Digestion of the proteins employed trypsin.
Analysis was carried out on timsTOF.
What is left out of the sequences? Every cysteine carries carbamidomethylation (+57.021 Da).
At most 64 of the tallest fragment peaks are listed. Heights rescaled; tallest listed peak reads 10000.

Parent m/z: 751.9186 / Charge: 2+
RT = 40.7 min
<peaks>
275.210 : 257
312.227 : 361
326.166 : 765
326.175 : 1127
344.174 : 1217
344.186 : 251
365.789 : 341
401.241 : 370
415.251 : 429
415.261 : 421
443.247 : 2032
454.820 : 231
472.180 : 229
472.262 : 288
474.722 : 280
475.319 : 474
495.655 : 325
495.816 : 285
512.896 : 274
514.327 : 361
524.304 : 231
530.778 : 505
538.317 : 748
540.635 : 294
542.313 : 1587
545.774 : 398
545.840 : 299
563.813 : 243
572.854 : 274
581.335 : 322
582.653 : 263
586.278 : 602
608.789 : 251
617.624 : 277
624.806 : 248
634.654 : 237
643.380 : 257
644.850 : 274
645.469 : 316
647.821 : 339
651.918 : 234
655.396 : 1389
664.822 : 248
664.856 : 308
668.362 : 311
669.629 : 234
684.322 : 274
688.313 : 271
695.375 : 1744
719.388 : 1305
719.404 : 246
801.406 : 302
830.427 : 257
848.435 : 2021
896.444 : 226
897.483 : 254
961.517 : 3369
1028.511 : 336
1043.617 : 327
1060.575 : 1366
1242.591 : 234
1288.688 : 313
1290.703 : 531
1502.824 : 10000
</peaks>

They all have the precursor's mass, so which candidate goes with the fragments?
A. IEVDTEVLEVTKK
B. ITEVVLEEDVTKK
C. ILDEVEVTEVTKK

Select B (ITEVVLEEDVTKK).

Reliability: very high, 99%
Marked peaks: 1502.824 (p) | 961.517 (y8) | 443.247 (b4) | 848.435 (y7) | 695.375 (y12(2+)) | 542.313 (b5) | 655.396 (b6) | 1060.575 (y9) | 719.388 (y6) | 326.175 (b3-H2O) | 475.319 (y4) | 415.251 (a4) | 312.227 (internal VVL) | 1028.511 (b9) | 1288.688 (y11) | 472.262 (y8-H2O(2+)) | 644.850 (y11(2+)) | 275.210 (y2) | 830.427 (y7-H2O) | 344.186 (b3) | 524.304 (b5-H2O)